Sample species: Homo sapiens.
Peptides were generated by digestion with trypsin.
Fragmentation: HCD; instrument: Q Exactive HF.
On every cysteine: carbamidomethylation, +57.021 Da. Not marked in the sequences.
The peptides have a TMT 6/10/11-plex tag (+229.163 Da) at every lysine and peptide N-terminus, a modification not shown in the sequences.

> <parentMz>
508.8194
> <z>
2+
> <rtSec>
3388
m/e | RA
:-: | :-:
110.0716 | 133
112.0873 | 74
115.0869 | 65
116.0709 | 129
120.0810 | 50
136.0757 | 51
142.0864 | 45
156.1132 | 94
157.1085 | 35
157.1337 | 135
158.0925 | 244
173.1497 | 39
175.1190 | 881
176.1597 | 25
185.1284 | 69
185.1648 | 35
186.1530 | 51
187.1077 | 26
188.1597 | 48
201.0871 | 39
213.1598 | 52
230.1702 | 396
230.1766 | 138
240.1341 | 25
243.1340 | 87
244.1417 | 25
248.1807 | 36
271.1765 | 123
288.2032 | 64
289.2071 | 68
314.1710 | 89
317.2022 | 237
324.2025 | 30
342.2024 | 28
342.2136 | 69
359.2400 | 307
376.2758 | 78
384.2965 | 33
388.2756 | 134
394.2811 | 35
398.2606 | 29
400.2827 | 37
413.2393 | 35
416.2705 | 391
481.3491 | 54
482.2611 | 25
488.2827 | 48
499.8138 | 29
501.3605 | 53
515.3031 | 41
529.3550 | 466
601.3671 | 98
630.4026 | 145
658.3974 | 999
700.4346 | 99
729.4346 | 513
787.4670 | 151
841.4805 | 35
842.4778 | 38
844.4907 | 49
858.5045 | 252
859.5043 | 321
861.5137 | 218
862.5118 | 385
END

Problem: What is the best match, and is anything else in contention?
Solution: SVLEAIR
ID confidence: probable

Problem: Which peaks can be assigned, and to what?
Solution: 175.12 y1, 288.20 y2, 359.24 y3, 488.28 y4, 601.37 y5, 700.43 y6, 317.20 b1, 416.27 b2, 529.36 b3, 658.40 b4, 729.43 b5, 157.11 y1-H2O, 158.09 y1-NH3, 271.18 y2-NH3, 342.21 y3-NH3, 398.26 b2-H2O, 289.21 a1, 388.28 a2, 501.36 a3, 630.40 a4, 499.81 precursor-H2O^2+, 157.13 int AI-CO, 185.13 int AI, 185.16 int VL-CO, 201.09 int EA, 213.16 int VL, 243.13 int LE, 314.17 int LEA, 342.20 int VLE, 413.24 int VLEA, 112.09 imm(R-NH3), 230.17 cleaved tag

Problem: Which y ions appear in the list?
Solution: y1, y2, y3, y4, y5 and y6.

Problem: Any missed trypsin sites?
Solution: Zero.